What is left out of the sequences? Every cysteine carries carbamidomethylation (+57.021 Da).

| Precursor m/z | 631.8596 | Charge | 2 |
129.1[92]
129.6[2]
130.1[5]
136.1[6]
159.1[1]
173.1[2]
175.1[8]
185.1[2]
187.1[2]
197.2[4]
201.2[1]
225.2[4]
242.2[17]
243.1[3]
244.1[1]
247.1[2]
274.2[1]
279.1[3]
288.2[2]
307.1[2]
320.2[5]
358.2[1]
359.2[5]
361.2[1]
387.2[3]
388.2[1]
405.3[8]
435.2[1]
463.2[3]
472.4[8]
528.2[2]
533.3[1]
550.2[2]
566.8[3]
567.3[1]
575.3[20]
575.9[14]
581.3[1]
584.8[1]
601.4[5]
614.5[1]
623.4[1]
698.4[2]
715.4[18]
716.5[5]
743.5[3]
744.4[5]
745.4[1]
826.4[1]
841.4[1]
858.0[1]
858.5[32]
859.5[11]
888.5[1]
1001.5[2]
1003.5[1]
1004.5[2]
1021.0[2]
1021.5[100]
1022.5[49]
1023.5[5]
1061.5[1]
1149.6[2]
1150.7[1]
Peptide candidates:
#1 LKYE(me)NELALR | probable, 90%
Modified residues: methylation on E4
Formula: C57H95N15O17
Monoisotopic mass: 1261.7030 Da
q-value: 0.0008
Order not shown by the fragments: none
Fragment assignments: y8 at 1021.5, y8+i at 1022.5, y7 at 858.5, y9(2+) at 575.3, y6 at 715.4, b2 at 242.2, y7+i at 859.5, b3 at 405.3, y1 at 175.1, y4 at 472.4, Imm-Y at 136.1, y3 at 359.2, y6+i at 716.5, y5 at 601.4, b2-NH3 at 225.2, b3-H2O at 387.2, y8-NH3 at 1004.5, y9 at 1149.6, y2 at 288.2, y9+i at 1150.7

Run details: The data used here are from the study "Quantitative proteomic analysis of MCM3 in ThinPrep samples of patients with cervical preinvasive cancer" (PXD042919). The specimen is from Homo sapiens. Sample conditions: material: cervical cytology cells (ThinPrep liquid-based sample); method: Orbitrap Fusion, DDA. Peptides were produced with trypsin as the protease. Fragments were measured at unit resolution, so match them within 0.5 m/z.